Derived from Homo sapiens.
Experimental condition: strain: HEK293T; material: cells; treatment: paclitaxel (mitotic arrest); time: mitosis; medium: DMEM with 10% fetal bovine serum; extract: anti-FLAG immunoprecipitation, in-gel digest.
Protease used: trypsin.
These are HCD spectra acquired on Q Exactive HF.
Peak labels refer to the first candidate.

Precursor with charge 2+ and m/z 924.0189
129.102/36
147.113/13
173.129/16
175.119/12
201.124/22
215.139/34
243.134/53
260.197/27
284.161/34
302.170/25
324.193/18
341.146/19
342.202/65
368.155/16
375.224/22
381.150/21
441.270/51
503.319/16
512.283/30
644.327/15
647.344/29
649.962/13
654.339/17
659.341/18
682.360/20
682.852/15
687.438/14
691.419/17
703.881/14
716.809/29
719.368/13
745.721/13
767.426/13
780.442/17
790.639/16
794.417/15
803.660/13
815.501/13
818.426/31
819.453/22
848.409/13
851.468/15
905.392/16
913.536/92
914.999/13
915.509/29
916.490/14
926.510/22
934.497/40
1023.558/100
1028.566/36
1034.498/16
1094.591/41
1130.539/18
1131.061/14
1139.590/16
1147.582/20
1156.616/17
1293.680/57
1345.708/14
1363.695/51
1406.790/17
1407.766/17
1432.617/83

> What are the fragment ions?
y1-H2O = 129.102, y1 = 147.113, a2 = 215.139, b2 = 243.134, y2 = 260.197, b3-H2O = 324.193, int(QDP) = 341.146, b3 = 342.202, y3 = 375.224, int(HQD) = 381.150, b4 = 441.270, y4 = 503.319, y11(2+) = 647.344, y6 = 687.438, b6 = 691.419, y12(2+) = 703.881, b14(2+) = 794.417, y8 = 913.536, p-NH3(2+) = 915.509, b8-H2O = 916.490, b8 = 934.497, y9 = 1028.566, y10-NH3 = 1139.590, y10 = 1156.616, y11 = 1293.680

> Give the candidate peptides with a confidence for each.
  EIVVIHQDPEALKDIK | 0.99

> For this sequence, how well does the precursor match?
Compared with the calculated m/z (924.0173), the error amounts to +1.7 ppm.